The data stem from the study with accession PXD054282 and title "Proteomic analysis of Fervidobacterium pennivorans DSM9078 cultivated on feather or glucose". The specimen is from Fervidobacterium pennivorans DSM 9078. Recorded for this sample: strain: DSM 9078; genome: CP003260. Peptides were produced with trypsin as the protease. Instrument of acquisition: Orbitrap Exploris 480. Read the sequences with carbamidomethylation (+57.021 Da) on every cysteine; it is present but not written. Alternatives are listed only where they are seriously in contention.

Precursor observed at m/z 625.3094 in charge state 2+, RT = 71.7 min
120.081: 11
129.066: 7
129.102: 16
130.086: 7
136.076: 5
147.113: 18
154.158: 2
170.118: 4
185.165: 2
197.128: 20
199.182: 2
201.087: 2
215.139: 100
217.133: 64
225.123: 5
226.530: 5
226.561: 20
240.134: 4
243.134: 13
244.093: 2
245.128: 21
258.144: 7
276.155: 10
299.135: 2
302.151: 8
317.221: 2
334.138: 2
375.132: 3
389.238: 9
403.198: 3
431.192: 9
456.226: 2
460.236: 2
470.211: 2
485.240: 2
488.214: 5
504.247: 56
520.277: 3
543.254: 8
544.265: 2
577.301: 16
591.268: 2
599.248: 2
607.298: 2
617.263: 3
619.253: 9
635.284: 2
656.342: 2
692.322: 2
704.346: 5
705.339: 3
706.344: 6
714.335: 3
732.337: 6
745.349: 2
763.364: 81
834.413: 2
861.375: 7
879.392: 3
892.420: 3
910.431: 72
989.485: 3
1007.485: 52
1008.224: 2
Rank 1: EIPFGEGMLEK [99%]
PTMs: none
Elemental formula: C56H88N12O18S
Bond coverage: 9 of 10
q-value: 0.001
Source protein: Beta-glucosidase/6-phospho-beta-glucosidase/beta-galactosidase (Ferpe_1843, H9UEF1)
Protein's organism: Fervidobacterium pennivorans
Observed mass: 1248.604 Da
Stretches of unproven order: E1-I2
Peak annotations:
immonium F: 120.081
y1-H2O: 129.102
y1-NH3: 130.086
y1: 147.113
a2: 215.139
internal-PF-CO: 217.133
b2-H2O: 225.123
b2: 243.134
internal-GEG: 244.093
internal-PF: 245.128
y2-H2O: 258.144
y2: 276.155
internal-PFG: 302.151
internal-FGE: 334.138
internal-GEGM: 375.132
y3: 389.238
internal-PFGE: 431.192
internal-PFGEG: 488.214
y9^2: 504.247
y4: 520.277
y5: 577.301
internal-PFGEGM: 619.253
y6: 706.344
y7-H2O: 745.349
y7: 763.364
b8: 861.375
y8-H2O: 892.420
y8: 910.431
y9: 1007.485